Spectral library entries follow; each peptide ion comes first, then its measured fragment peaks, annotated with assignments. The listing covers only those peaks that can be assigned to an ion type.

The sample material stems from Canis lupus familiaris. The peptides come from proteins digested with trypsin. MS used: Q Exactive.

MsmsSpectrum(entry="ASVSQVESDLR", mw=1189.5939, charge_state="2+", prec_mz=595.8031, msms={84.0444: (256, "immonium E-H2O"), 86.0965: (628, "immonium L/I"), 101.0711: (224, "immonium Q"), 102.0548: (92, "immonium E"), 131.0813: (114, "a2"), 141.0663: (67, "b2-H2O"), 158.0921: (100, "y1-NH3"), 159.0761: (196, "b2"), 159.1119: (197, "int. SV-CO"), 175.1181: (380, "y1"), 187.1067: (149, "int. SV"), 216.0968: (300, "int. SQ"), 240.1334: (416, "b3-H2O"), 288.2017: (1000, "y2"), 297.1562: (89, "int. VSQ-H2O"), 315.1658: (93, "int. VSQ"), 345.1754: (83, "b4"), 490.2587: (197, "y4"), 619.3017: (430, "y5"), 718.3696: (572, "y6"), 829.3994: (112, "y7-NH3"), 846.4262: (335, "y7"), 915.4420: (69, "y8-H2O"), 933.4580: (843, "y8"), 1032.5193: (71, "y9")})
Conf.: 0.99

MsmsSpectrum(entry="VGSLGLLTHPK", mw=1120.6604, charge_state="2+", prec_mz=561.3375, msms={84.0810: (275, "immonium K-NH3"), 86.0966: (1000, "immonium L/I"), 110.0713: (304, "immonium H"), 129.1021: (406, "a2"), 130.0864: (110, "y1-NH3"), 147.1125: (240, "y1"), 157.0970: (573, "b2"), 171.1127: (72, "int. LG"), 173.1281: (364, "int. SL-CO"), 201.1232: (142, "int. SL"), 226.1181: (361, "b3-H2O"), 226.1522: (93, "y2-H2O"), 235.1191: (76, "int. HP"), 239.1132: (100, "int. TH"), 240.1343: (125, "int. GSL-H2O"), 244.1288: (469, "b3"), 244.1652: (571, "y2"), 258.1443: (110, "int. GSL"), 315.1661: (63, "int. GSLG"), 352.1966: (134, "int. LTH"), 381.2234: (203, "y3"), 482.2708: (222, "y4"), 595.3551: (305, "y5"), 708.4419: (168, "y6"), 765.4606: (843, "y7"), 878.5396: (124, "y8"), 965.5735: (82, "y9"), 1022.5934: (213, "y10")})
Conf.: 0.99